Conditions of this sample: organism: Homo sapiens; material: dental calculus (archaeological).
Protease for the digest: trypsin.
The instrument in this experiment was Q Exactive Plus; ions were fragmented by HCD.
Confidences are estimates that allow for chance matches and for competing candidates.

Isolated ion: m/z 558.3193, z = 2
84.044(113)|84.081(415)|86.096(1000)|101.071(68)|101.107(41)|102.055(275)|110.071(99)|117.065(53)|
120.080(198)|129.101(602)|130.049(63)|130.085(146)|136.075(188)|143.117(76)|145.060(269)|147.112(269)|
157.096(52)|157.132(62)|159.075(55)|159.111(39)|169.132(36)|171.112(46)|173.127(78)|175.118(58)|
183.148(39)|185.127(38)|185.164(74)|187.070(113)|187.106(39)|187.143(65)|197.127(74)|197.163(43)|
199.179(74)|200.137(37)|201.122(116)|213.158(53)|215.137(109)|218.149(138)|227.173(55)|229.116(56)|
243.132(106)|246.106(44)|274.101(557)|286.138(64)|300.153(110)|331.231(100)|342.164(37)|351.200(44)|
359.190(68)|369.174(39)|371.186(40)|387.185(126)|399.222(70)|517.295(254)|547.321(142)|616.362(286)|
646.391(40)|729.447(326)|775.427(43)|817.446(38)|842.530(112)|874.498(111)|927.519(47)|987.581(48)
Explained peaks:
y1 +K 147.11
y2 +A 218.15
y3 +I 331.23
y5 +GE 517.30
y6 +V 616.36
y7 +L 729.45
y8 +I 842.53
b2 +SG 145.06
b3 +E 274.10
b4 +I 387.19
y1-H2O 129.10
y1-NH3 130.09
y2-H2O 200.14
y2-NH3 201.12
b4-H2O 369.17
a2 117.07
a3 246.11
a4 359.19
internal VG 157.10
internal IA-CO 157.13
internal GE-CO 159.08
internal IA 185.13
internal LV-CO 185.16
internal GE 187.07
internal IL-CO 199.18
internal LV 213.16
internal EI-CO 215.14
internal IL 227.17
internal EI 243.13
internal VGE 286.14
internal GEI 300.15
internal LVGE 399.22
imm. E-H2O 84.04
imm. K-NH3 84.08
imm. L/I 86.10
imm. K 101.11
imm. E 102.06
Suggested sequence: SGEILVGEIAK 99%
PTMs: none | Mass error: +0.6 ppm | Precursor neutral mass: 1114.624 Da | Residues whose order the peaks leave open: S1-G2, G7-E8
Looks chimeric with: KLVEVPVGFK, charge 2, m/z 558.34; its peaks: y3 351.20, y5 547.32, y6 646.39, y7 775.43, y8 874.50, y9 987.58